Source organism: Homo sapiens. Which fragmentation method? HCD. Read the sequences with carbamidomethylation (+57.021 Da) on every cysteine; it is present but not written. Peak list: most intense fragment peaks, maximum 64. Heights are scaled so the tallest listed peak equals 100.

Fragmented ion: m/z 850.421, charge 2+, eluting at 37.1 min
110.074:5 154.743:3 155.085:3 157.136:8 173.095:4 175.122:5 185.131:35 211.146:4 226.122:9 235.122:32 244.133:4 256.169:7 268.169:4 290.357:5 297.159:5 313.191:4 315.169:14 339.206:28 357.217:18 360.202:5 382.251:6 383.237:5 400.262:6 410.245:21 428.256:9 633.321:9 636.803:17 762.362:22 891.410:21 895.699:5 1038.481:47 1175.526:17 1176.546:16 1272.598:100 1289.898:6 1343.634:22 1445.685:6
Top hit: LAATAPHFEESWGQR (prob. 99%)
Theoretical neutral mass: 1698.8114 Da | Intensity explained: 87% | From protein: Sterile alpha motif domain-containing protein 7 (SAMD7, Q7Z3H4) | Organism: Homo sapiens
What each peak is: 1272.598 y10, 1038.481 y8, 185.131 b2, 235.122 internal-PH, 339.206 b4-18, 762.362 y6, 1343.634 y11, 410.245 b5-18, 891.410 y7, 357.217 b4, 1175.526 y9, 636.803 y10^2, 315.169 internal-AATA, 226.122 internal-AAT-18, 428.256 b5, 633.321 y5, 157.136 a2, 256.169 b3, 400.262 a5, 110.074 imm. H, 175.122 y1, 360.202 y3, 244.133 internal-AAT, 173.095 internal-AT, 155.085 internal-AT-18